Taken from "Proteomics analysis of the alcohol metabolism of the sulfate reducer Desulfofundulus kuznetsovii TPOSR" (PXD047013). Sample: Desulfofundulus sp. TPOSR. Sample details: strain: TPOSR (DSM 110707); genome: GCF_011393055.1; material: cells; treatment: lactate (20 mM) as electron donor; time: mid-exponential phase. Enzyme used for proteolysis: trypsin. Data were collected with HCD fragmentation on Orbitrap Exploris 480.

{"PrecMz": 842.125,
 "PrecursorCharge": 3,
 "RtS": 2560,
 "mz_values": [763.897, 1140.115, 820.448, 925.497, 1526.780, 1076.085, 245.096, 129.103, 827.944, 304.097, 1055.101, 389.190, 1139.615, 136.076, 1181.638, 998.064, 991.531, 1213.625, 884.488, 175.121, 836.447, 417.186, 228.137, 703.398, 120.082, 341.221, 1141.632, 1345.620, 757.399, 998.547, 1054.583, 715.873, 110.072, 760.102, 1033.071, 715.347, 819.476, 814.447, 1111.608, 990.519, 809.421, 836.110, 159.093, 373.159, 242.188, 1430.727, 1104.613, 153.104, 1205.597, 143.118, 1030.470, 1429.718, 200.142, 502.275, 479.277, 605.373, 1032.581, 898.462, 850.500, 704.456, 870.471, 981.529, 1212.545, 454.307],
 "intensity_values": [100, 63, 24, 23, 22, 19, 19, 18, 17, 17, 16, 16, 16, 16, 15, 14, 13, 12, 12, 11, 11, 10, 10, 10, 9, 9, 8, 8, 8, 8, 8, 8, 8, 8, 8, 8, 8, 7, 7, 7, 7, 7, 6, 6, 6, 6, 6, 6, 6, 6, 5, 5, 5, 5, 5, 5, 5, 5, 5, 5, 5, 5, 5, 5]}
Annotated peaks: y1 +R at 175.12, y5 at 605.37, y6 +V at 704.46, y7 +D at 819.48, y13 at 1429.72, y14 +P at 1526.78, y14++ at 763.90, y15++ +K at 827.94, y16++ +L at 884.49, y18++ +NI at 998.06, y19++ +L at 1054.58, y21+++ +GI at 760.10, b3 +MDG at 304.10, b4 +I at 417.19, b7 +LNI at 757.40, b8 +L at 870.47, b9-NH3 at 981.53, a4 at 389.19, p-H2O+++ at 836.11, p-NH3+++ at 836.45, internal-ILN at 341.22, internal-ILNI at 454.31, H immonium at 110.07, F immonium at 120.08, y13 isotope at 1430.73
Peptide call: MDGILNILKPPGMTSHDVVAFIR (confidence 0.99)
Modifications: none; Formula: C113H186N30O31S2; Theoretical neutral mass: 2523.3342 Da; Matched intensity: 43%; Cleavages seen: 12 of 22; Source protein: tRNA pseudouridine synthase B (truB, A0A1M6B502); Residues: 1-23; Observed mass: 2523.353 Da; Residues the ladder does not order: M1-D2, N6-I7, P11-H16, V19-I22